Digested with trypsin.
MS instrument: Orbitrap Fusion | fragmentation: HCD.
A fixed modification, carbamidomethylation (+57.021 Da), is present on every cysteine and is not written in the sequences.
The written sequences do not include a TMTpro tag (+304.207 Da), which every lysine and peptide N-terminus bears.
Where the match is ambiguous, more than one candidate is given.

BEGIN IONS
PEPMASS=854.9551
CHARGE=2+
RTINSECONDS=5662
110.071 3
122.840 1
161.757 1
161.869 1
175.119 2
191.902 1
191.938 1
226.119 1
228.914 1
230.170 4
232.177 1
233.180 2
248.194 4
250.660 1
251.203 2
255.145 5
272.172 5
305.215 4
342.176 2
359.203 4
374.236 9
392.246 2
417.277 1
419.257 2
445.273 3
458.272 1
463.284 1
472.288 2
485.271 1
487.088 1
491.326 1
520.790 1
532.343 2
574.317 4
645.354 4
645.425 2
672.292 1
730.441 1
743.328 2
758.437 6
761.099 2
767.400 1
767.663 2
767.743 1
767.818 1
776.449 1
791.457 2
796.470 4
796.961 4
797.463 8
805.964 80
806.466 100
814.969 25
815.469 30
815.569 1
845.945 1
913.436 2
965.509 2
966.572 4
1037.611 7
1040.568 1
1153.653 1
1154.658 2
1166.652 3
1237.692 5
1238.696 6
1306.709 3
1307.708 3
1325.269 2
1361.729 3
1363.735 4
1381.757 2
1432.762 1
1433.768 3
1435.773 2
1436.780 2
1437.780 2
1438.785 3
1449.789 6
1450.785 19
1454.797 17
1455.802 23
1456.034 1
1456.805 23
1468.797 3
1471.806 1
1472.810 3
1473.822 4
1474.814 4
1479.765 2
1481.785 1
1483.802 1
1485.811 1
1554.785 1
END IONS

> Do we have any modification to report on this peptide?
Yes, record phosphorylation on S1.

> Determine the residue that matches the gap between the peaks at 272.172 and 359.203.
Here the gap is 87.031, a match for serine (S) with its residue mass of 87.032.

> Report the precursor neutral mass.
1707.896 Da, where the mass equals 2 times (m/z − 1.00728).

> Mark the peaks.
m/z 175.119: y1 +R
m/z 272.172: y2 +P
m/z 359.203: y3 +S
m/z 458.272: y4 +V
m/z 796.470: y8
m/z 966.572: y10 +LG
m/z 1037.611: y11 +A
m/z 1166.652: y12 +E
m/z 1237.692: y13 +A
m/z 672.292: b3 +S[Phospho]AE
m/z 743.328: b4 +A
m/z 913.436: b6 +LG
m/z 255.145: y2-NH3
m/z 342.176: y3-NH3
m/z 445.273: b2-H3PO4
m/z 574.317: b3-H3PO4
m/z 645.354: b4-H3PO4
m/z 758.437: b5-H3PO4
m/z 1040.568: b9-H3PO4
m/z 1153.653: b10-H3PO4
m/z 805.964: parent-H3PO4++
m/z 845.945: parent-H2O++
m/z 226.119: int PGA
m/z 305.215: intact tag
m/z 806.466: parent-H3PO4++ isotope
m/z 1238.696: y13 isotope

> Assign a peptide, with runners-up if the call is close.
1. S[Phospho]AEALGPGALVSPR: confident

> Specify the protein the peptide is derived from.
Rho GTPase-activating protein 23 (Arhgap23, Q69ZH9), residues 361 to 374.

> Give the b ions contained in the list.
b3, b4 and b6.

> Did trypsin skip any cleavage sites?
There are none.

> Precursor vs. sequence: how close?
The calculated value is m/z 854.9513, and the resulting error is +4.4 ppm.